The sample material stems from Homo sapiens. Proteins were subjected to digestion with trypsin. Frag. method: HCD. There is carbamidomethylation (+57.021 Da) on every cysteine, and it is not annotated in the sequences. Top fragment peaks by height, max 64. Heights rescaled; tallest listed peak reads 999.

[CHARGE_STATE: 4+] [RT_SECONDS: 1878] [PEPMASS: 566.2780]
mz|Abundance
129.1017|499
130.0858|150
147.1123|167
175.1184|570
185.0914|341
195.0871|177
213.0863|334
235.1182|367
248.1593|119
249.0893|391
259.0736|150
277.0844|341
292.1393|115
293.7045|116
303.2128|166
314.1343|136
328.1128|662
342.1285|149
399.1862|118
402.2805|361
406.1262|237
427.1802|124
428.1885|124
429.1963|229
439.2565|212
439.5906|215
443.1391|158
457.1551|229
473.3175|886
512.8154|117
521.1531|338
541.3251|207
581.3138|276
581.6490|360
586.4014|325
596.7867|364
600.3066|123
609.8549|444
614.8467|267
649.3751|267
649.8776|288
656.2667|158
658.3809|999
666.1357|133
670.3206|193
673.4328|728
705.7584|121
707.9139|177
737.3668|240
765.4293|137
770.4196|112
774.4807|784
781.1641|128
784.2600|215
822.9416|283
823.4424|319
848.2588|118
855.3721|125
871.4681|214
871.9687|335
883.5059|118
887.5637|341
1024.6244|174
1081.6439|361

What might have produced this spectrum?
{"M(ox)EEDPDDVPHGHITSLAVKR": "99%"}

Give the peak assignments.
y(1) = 175.1184 | int HG = 195.0871 | b(2)-64 = 213.0863 | int PH = 235.1182 | a(2) = 249.0893 | b(2)-18 = 259.0736 | b(2) = 277.0844 | int PHG = 292.1393 | y(5)^2 = 293.7045 | y(2) = 303.2128 | int DPD = 328.1128 | b(3)-64 = 342.1285 | y(3) = 402.2805 | b(3) = 406.1262 | int PDDV = 427.1802 | int PHGH = 429.1963 | y(12)^3 = 439.2565 | y(12)^3 M+1 = 439.5906 | int DPDD = 443.1391 | b(4)-64 = 457.1551 | y(4) = 473.3175 | y(9)^2 = 512.8154 | b(4) = 521.1531 | y(10)^2 = 541.3251 | y(16)^3 = 581.3138 | y(16)^3 M+1 = 581.6490 | y(5) = 586.4014 | y(11)^2 = 609.8549 | y(12)-18^2 = 649.3751 | y(12)-18^2 M+1 = 649.8776 | y(12)^2 = 658.3809 | y(6) = 673.4328 | y(13)^2 = 707.9139 | y(14)^2 = 765.4293 | y(7) = 774.4807 | b(7)-64 = 784.2600 | y(15)^2 = 822.9416 | y(15)^2 M+1 = 823.4424 | b(7) = 848.2588 | y(16)^2 = 871.4681 | y(16)^2 M+1 = 871.9687 | y(8) = 887.5637 | y(9) = 1024.6244 | y(10) = 1081.6439

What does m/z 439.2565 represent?
At m/z 439.2565: y(12)^3, corresponding to the last 12 residues (PHGHITSLAVKR), charge 3+.

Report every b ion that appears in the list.
b2, b3, b4 and b7.

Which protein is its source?
N-alpha-acetyltransferase 10 (NAA10, P41227), residues 60 to 79.